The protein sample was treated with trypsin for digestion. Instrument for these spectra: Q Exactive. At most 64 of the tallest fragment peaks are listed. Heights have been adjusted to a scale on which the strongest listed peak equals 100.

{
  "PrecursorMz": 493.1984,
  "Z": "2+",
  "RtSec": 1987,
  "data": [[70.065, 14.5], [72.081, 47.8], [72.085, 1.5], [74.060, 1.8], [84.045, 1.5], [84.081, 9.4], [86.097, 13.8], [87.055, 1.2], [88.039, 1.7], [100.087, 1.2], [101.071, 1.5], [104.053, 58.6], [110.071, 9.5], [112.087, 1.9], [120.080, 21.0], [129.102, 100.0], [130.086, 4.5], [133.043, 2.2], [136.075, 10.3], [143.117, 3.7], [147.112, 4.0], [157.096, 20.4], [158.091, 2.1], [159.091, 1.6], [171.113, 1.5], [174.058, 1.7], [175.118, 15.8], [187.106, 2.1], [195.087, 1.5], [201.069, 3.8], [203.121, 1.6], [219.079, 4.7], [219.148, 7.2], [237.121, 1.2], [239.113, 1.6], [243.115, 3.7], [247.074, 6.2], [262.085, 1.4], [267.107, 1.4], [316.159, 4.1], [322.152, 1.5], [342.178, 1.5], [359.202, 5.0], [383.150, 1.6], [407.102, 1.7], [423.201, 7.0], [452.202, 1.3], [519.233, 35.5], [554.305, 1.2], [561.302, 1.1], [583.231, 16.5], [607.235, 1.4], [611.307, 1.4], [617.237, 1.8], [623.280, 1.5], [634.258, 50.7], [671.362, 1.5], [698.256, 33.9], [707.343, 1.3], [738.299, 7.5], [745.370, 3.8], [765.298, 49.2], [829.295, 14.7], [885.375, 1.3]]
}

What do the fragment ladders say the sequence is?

In neutral form, the 2+ precursor at m/z 493.1984 has a mass of 984.382 Da.

y ions: C-terminus first, starting mass water plus a proton (19.018):
y1 175.118: +156.100 = R
y2 322.152: +147.034 = M(+15.99)
y3 423.201: +101.049 = T
y4 583.231: +160.030 = C(+57.02)
y5 698.256: +115.025 = D
y6 829.295: +131.039 = M
How far from the last y ion to MH+? 156.09 = possibly R, or G + V (order not shown)

Result: {156.09}MDC(cam)TM(ox)R, incomplete where a mass is shown.

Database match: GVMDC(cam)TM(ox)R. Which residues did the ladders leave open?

GV weighs 156.090, for the gap of 156.09.
Calculated mass 984.383 Da; observed 984.382 Da.

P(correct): 0.99
Peak labels: 72.081 (Imm-V); 74.060 (Imm-T); 88.039 (Imm-D); 104.053 (Imm-M); 112.087 (Imm-R-NH3); 129.102 (a2+); 133.043 (Imm-C(cam)); 157.096 (b2+); 158.091 (y1-NH3+); 175.118 (y1+); 219.079 (internal MD-CO); 247.074 (internal MD); 262.085 (internal C(cam)T); 322.152 (y2+); 359.202 (y3-CH4SO+); 407.102 (internal MDC(cam)); 423.201 (y3+); 519.233 (y4-CH4SO+); 583.231 (y4+); 634.258 (y5-CH4SO+); 698.256 (y5+); 765.298 (y6-CH4SO+); 829.295 (y6+)